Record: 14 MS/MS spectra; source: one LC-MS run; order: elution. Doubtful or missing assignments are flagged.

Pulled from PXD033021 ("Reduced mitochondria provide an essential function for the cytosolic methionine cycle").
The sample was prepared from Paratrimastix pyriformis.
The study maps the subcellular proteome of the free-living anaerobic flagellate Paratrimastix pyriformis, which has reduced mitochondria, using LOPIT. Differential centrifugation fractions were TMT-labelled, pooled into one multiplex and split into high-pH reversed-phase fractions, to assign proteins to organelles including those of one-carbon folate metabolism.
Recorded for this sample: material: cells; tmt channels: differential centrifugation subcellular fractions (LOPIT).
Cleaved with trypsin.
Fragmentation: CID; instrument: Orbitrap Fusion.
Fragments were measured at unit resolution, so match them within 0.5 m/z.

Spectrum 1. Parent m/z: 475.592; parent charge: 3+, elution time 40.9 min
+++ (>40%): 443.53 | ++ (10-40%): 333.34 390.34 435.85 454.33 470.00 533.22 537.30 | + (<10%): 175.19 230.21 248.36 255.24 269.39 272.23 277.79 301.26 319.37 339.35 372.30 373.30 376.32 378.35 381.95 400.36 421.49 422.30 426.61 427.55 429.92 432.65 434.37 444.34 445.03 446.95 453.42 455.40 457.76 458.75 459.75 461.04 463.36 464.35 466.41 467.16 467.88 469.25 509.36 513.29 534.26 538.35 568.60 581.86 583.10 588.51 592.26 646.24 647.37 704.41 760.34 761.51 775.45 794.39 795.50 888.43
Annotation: parent-H2O+++ 470.00 | b5++ 390.34 | b3+ 537.30 | y7-H2O++ 435.85 | b4++ 333.34 | y4+ 533.22 | y6+ 760.34 | b6++ 446.95 | b2+ 400.36 | y5+ 646.24 | y3+ 373.30 | y6+ isotope 761.51 | b3+ isotope 538.35 | a3+ 509.36 | y7+ 888.43 | y4+ isotope 534.26 | y1+ 175.19 | b1+ 301.26
Sequences that fit:
1. [+229.1629]-AVHQNLC[+57.0215]TPR, probability 99%

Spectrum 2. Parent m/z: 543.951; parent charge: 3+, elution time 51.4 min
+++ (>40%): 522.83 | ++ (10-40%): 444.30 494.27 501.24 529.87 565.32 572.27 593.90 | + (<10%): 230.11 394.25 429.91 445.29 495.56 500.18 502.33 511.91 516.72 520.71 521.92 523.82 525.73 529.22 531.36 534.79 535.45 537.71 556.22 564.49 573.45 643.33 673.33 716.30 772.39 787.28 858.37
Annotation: b10++ 565.32 | y5+ 501.24 | b9++ 529.87 | b11++ 593.90 | b8++ 494.27 | y4+ 444.30 | y6+ 572.27 | b7++ 429.91 | y5+ isotope 502.33 | y7+ 643.33 | b6++ 394.25 | b9-H2O++ 520.71 | y8+ 772.39 | y4+ isotope 445.29 | y6+ isotope 573.45
Sequences that fit:
1. [+229.1629]-QAASEAAQ[+0.9840]AAGPTAR, probability 80%

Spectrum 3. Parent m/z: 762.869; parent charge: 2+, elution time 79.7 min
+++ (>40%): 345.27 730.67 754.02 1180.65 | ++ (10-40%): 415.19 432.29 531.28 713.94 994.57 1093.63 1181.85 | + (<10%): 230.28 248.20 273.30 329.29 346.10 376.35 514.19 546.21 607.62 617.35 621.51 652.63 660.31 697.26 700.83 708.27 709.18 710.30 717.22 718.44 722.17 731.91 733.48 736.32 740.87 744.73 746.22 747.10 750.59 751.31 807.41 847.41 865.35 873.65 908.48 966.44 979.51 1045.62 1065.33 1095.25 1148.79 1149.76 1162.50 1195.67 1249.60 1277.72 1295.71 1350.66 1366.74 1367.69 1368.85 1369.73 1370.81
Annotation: y10+ 1180.65 | b1+ 345.27 | parent-H2O++ 754.02 | b7+ 994.57 | y4+ 531.28 | y9+ or b8+ 1093.63 | y3+ or b2+ 432.29 | b2-NH3+ or y3-NH3+ 415.19 | b5+ 718.44 | y5+ 660.31 | y6+ 807.41 | b4+ 617.35 | b3+ 546.21 | y7+ 908.48 | b10+ 1350.66 | y8+ 979.51 | b6-H2O+ 847.41
Sequences that fit:
1. [+229.1629]-N[+0.9840]SNATFEVPC[+57.0215]R, probability 98%

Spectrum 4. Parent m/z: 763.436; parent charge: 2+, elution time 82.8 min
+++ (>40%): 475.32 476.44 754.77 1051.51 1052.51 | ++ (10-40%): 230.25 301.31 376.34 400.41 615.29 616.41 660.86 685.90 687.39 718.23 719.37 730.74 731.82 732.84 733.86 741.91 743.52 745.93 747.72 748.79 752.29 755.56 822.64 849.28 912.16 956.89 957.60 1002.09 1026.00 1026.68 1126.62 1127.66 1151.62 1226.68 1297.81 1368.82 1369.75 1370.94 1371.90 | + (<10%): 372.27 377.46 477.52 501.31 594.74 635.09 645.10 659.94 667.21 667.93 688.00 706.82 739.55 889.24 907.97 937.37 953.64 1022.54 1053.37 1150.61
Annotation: y2+ 475.32 | b8+ 1051.51 | parent-H2O++ 754.77 | y1+ 376.34 | b1+ 301.31 | b4+ 615.29 | y8+ 1126.62 | b2+ 400.41 | a2+ 372.27 | b3+ 501.31 | y1+ isotope 377.46 | b9+ 1150.61
Sequences that fit:
1. [+229.1629]-AVTNFSSDVK[+229.1629], probability 99%

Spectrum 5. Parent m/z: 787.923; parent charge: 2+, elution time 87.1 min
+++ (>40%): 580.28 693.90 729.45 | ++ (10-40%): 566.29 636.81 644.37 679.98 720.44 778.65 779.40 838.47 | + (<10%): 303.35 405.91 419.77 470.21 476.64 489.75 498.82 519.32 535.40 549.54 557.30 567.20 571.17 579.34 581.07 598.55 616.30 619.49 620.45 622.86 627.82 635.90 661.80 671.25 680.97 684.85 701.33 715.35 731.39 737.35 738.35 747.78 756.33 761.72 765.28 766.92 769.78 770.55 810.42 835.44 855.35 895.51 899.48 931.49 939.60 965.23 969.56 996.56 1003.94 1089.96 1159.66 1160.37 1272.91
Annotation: b12++ 729.45 | b11++ 693.90 | b9++ 580.28 | b10++ 636.81 | parent-H2O++ 778.65 | y7-NH3+ 720.44 | b6+ 838.47 | b4+ 644.37 | y12++ 622.86 | b7+ 939.60 | b9+ 1159.66 | y9+ 931.49 | b5+ 701.33 | y7+ 737.35 | b8+ 996.56 | y5+ 579.34
Sequences that fit:
1. [+229.1629]-TALEGHTGYINAV, probability 99%

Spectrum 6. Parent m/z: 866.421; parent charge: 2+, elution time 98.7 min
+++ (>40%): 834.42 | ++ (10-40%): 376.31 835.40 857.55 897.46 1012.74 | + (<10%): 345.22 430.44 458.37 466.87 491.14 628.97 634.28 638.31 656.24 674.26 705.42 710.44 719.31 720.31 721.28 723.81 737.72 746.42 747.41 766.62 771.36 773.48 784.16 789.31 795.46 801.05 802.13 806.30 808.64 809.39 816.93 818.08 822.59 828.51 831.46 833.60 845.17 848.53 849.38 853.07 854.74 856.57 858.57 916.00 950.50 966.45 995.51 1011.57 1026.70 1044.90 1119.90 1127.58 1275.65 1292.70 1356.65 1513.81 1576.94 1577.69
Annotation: b5+ 835.40 | parent-H2O++ 857.55 | y5+ 897.46 | y6+ 1012.74 | y1+ 376.31 | b4+ 720.31 | b9+ 1356.65 | y3+ 638.31 | y8-H2O++ 628.97 | b1+ 345.22 | y7+ 1127.58 | b4+ isotope 721.28
Sequences that fit:
1. [+229.1629]-DIM[+15.9949]DN[+0.9840]C[+57.0215]VFDK[+229.1629], probability 99%

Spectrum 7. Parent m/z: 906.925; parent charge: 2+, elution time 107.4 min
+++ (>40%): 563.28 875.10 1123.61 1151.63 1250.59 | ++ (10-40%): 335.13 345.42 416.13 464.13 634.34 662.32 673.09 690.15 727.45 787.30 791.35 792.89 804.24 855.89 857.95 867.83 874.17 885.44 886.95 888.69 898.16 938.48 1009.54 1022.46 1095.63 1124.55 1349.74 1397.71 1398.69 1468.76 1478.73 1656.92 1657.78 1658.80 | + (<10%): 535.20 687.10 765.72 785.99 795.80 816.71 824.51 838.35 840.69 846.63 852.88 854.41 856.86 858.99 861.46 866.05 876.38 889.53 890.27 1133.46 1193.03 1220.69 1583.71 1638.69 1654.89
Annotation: y7+ 875.10 | b8+ 1123.61 | y9+ 1151.63 | y10+ 1250.59 | b3+ 563.28 | b5+ 791.35 | y8+ 1022.46 | parent-H2O++ 898.16 | b1+ 345.42 | y5+ 690.15 | b7+ 1009.54 | b4+ 662.32 | y12+ 1468.76 | y11+ 1397.71 | b10+ 1349.74 | b6+ 938.48 | b2+ 416.13 | y3+ 464.13 | y2+ 335.13 | y6+ 804.24 | y6-NH3+ 787.30 | b8+ isotope 1124.55 | b11+ 1478.73 | a4+ 634.34 | y11+ isotope 1398.69 | a3+ 535.20 | b12+ 1638.69 | b9+ 1220.69 | y9-H2O+ 1133.46
Sequences that fit:
1. [+229.1629]-N[+0.9840]AFVEFANPEEC[+57.0215]R, probability 99%

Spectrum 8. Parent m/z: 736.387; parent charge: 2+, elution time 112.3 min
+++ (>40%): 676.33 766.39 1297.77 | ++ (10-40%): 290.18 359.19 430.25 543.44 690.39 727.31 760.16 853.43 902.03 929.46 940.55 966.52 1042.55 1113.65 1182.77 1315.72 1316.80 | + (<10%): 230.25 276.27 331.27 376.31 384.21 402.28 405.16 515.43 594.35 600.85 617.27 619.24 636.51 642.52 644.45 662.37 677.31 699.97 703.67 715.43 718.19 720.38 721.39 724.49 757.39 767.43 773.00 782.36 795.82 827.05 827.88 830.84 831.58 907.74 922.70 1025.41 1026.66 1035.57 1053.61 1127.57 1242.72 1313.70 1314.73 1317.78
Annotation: b9+ 1297.77 | b8+ 1182.77 | parent-H2O++ 727.31 | b4+ 690.39 | y7+ 929.46 | y9+ 1113.65 | b3+ 543.44 | b2+ 430.25 | y2+ 290.18 | b6+ 940.55 | b5+ 853.43 | b1+ 359.19 | y8+ 1042.55 | y6+ 782.36 | b7-H2O+ 1035.57 | b7+ 1053.61 | a3+ 515.43 | a1+ 331.27 | y5+ 619.24 | a4+ 662.37
Sequences that fit:
1. [+229.1629]-Q[+0.9840]ALFYSLEDR, probability 99%

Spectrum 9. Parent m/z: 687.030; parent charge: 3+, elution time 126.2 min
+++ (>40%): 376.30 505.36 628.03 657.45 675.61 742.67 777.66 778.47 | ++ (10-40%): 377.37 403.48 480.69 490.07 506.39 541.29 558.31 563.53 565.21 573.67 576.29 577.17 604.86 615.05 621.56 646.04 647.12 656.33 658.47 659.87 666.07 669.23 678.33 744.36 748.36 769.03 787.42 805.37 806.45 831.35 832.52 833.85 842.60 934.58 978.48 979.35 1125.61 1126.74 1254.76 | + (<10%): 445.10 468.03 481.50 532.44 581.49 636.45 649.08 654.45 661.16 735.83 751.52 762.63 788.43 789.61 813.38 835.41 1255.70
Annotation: y2+ 505.36 | y1+ 376.30 | b9++ 628.03 | b4+ 657.45 | b13++ 777.66 | b12++ 742.67 | b8++ 563.53 | b10++ 656.33 | b14++ 842.60 | y2+ isotope 506.39 | y6+ 805.37 | b7-H2O++ 480.69 | b7+ 978.48 | y3+ 576.29 | b3+ 558.31 | y5+ 748.36 | b13-H2O++ 769.03 | b7+ isotope 979.35 | b6+ 831.35 | b5+ 744.36 | b7++ 490.07 | b8+ 1125.61 | y6+ isotope 806.45 | y1+ isotope 377.37 | y8++ or b3-NH3+ 541.29 | y6-H2O+ 787.42 | y7+ 934.58 | b8+ isotope 1126.74 | b9+ 1254.76 | y9++ 615.05 | b6-H2O+ 813.38 | y7++ 468.03 | b9+ isotope 1255.70 | b2+ 445.10 | y10-H2O++ 649.08 | y12++ 751.52
Sequences that fit:
1. [+229.1629]-NTIVSSFFEGN[+0.9840]GAEK[+229.1629], probability 95%

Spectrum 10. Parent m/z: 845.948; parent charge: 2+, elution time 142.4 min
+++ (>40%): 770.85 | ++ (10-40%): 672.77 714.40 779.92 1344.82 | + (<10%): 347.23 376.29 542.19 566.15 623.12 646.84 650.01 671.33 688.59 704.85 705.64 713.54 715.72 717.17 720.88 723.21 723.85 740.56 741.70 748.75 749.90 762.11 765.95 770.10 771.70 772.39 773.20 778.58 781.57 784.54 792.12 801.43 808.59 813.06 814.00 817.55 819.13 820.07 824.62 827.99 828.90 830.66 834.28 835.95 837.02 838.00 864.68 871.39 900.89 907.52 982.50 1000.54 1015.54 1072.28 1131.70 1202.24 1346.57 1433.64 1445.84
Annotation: b10+ 1344.82 | y3+ 347.23 | b11+ 1445.84 | b7+ 1000.54 | parent-H2O++ 837.02 | b8+ 1131.70 | b5+ 784.54 | b7-H2O+ 982.50 | y8+ 907.52
Sequences that fit:
1. [+229.1629]-IAQELSEMNVTIN, probability 90%

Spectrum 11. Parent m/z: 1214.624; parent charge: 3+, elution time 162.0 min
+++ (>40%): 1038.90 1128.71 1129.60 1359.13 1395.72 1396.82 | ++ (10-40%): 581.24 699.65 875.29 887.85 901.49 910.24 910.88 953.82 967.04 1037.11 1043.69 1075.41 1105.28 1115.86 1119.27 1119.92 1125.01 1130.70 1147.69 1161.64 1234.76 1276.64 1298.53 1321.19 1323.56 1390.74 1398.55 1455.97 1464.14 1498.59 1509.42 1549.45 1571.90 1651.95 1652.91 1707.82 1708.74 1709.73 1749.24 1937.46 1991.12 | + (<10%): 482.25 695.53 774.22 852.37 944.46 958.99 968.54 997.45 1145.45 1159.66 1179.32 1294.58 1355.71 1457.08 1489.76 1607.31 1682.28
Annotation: y13+ 1395.72 | b9+ 1128.71 | y13+ isotope 1396.82 | b9+ isotope 1129.60 | y17+ 1707.82 | y8+ 910.24 | b14+ isotope 1652.91 | y17+ isotope 1708.74 | b14+ 1651.95 | y12+ 1298.53 | b12+ 1455.97 | b15++ 875.29 | y20+ 1991.12 | b12+ isotope 1457.08
Sequences that fit:
1. [+229.1629]-GSLATDIQLPETPVPSVPGSAPPPPPQDDAGLYQ[+0.9840], probability 60%
2. [+229.1629]-GSLATDIQLPETPVPSVPGSAPPPPPQ[+0.9840]DDAGLYQ, probability 20%
Too few site-determining ions to place the modification firmly.

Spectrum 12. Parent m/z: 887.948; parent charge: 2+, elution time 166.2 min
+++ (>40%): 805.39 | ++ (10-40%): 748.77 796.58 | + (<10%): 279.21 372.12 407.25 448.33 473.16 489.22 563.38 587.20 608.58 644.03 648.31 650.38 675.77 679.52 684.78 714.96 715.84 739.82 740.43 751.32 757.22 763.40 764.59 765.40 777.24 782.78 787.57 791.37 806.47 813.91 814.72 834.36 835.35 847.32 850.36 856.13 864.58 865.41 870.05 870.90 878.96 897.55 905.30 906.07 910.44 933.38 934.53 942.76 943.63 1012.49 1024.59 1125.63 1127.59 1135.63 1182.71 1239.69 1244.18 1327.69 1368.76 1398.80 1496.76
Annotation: b6+ 910.44 | b7+ 1024.59 | b8+ 1125.63 | b12+ 1496.76 | b11+ 1368.76 | b4+ 648.31 | y8+ 865.41 | b5+ 763.40 | y7+ 751.32 | b9+ 1182.71 | parent-H2O++ 878.96 | y10+ 1127.59
Sequences that fit:
1. [+229.1629]-FASLDFNTGGEQIF, probability 99%

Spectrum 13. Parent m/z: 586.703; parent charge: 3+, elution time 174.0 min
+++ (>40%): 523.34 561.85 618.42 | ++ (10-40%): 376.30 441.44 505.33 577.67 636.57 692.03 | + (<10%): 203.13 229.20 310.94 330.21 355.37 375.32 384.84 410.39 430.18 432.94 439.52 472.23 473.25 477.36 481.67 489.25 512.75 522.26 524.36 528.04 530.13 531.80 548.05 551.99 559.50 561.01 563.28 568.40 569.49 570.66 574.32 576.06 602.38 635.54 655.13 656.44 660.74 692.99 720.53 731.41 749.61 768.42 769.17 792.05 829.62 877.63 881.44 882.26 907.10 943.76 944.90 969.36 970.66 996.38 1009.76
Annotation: b8++ 561.85 | b9++ or y3-H2O+ 618.42 | y2+ 523.34 | b10++ 692.03 | y1+ 376.30 | y3+ 636.57 | b7++ or y2-H2O+ 505.33 | b6++ 441.44 | y2+ isotope 524.36 | b5+ 768.42 | y5++ 439.52 | b6+ 881.44 | y5+ 877.63 | y4+ 749.61 | b7+ 1009.76 | b5++ 384.84 | b6+ isotope 882.26
Sequences that fit:
1. [+229.1629]-DVPNLIQILFK[+229.1629], probability 99%

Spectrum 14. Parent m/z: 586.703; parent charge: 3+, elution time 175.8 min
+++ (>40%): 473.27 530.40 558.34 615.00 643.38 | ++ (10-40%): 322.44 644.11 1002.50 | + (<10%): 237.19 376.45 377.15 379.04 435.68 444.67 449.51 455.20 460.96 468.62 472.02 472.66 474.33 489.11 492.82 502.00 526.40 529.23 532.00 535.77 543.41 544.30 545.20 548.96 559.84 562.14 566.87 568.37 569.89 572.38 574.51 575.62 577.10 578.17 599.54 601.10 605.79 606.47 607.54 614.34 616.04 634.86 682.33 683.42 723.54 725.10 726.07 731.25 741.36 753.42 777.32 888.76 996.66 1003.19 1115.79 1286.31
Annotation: b8++ 558.34 | y4+ 643.38 | b9++ 615.00 | y3+ 530.40 | y2+ 473.27 | b7+ 1002.50 | y4++ 322.44 | b7++ 502.00 | b8+ 1115.79 | y2+ isotope 474.33 | b9-H2O++ 605.79 | y2++ 237.19 | b5+ 741.36 | a3+ 543.41 | b7-H2O++ 492.82
Sequences that fit:
1. [+229.1629]-LLN[+0.9840]GLFNIIGPK[+229.1629], probability 90%